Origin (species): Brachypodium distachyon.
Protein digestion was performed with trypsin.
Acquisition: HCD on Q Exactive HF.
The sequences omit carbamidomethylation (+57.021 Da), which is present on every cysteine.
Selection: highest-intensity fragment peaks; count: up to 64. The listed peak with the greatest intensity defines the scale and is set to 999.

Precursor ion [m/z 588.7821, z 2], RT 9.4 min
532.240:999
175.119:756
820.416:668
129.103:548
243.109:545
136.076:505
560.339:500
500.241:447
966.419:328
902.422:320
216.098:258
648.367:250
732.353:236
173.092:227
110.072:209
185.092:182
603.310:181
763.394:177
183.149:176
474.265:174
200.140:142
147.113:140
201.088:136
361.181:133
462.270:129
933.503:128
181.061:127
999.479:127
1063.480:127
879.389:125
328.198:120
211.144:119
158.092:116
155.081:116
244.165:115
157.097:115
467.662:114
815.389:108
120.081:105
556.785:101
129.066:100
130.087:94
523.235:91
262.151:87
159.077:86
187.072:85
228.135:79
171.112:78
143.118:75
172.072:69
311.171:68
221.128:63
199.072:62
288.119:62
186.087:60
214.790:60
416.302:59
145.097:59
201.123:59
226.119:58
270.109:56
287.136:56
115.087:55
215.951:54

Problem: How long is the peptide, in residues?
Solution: Residue count: 10.

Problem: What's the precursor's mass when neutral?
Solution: With 1.00728 as the proton mass, (m/z − 1.00728) × 2 = 1175.550 Da.

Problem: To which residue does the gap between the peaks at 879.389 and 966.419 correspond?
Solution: The spacing of 87.030 matches serine (S), whose residue mass is 87.032.

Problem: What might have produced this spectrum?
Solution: IPSM[Oxidation]EEIADR
Posterior probability: 99%

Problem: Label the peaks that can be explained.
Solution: y1 at 175.12; y3 at 361.18; y4 at 474.27; y5 at 603.31; y6 at 732.35; y7 at 879.39; y8 at 966.42; y9 at 1063.48; y9 2+ at 532.24; b2 at 211.14; y1-NH3 at 158.09; y8-CH4SO at 902.42; y9-CH4SO at 999.48; y9-CH4SO 2+ at 500.24; y9-H2O 2+ at 523.24; a2 at 183.15; prec-CH4SO 2+ at 556.79
Probable co-eluting peptide: AGNLGDSVTVSR, charge 2, m/z 588.31; its peaks: b2 at 129.07; b3 at 243.11; y2 at 262.15; y4 at 462.27; y6 at 648.37; y7 at 763.39; b9 at 815.39; y8 at 820.42; y9 at 933.50